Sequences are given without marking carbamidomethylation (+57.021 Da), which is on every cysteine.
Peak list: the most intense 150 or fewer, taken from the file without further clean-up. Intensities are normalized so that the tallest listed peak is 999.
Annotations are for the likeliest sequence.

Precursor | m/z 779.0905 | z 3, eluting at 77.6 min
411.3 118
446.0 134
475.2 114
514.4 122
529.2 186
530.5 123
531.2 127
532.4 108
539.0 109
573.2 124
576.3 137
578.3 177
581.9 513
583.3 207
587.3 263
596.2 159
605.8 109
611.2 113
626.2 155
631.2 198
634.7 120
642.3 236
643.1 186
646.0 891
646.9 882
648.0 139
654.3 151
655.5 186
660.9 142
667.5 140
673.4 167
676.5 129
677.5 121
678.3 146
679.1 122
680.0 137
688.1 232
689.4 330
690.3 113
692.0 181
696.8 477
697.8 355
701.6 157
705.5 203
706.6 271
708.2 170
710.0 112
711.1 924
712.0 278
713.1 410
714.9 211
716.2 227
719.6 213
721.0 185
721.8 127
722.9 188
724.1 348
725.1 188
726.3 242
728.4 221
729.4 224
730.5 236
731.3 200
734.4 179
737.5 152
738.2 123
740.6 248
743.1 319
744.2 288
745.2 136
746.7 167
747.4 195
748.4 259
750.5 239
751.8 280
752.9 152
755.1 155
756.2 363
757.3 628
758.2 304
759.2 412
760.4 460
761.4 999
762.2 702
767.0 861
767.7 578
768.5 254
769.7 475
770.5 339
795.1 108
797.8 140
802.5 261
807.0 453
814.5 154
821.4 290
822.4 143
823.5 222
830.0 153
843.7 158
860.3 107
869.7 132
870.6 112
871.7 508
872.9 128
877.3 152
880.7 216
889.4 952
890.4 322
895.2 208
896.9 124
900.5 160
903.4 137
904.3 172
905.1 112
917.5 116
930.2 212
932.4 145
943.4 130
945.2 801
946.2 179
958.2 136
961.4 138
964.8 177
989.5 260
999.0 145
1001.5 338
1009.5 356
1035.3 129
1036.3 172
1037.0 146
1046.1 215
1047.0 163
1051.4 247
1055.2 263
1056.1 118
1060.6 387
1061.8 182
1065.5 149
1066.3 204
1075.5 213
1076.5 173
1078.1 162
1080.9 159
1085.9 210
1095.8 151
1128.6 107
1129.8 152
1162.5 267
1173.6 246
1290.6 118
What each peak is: 802.5 y7+, 889.4 y8+ +S, 1075.5 y10+ +N[Deamidated]A, 1162.5 y11+ +S, 581.9 y11++, 769.7 y14++ +YVL, 1055.2 y20++, 583.3 b6+, 1060.6 b10+, 1173.6 b11+ +L, 724.1 b14++ +SN[Deamidated]A, 767.7 b15++ +S, 890.4 y8+ isotope, 1076.5 y10+ isotope
Interpretation: ILLGSVTNYVLSN[Deamidated]ASCPVTVVK (confidence 80%)
Observed mass: 2334.250 Da

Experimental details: Digestion protease: trypsin. Ions fragmented via CID. Fragments were measured at unit resolution, so match them within 0.5 m/z.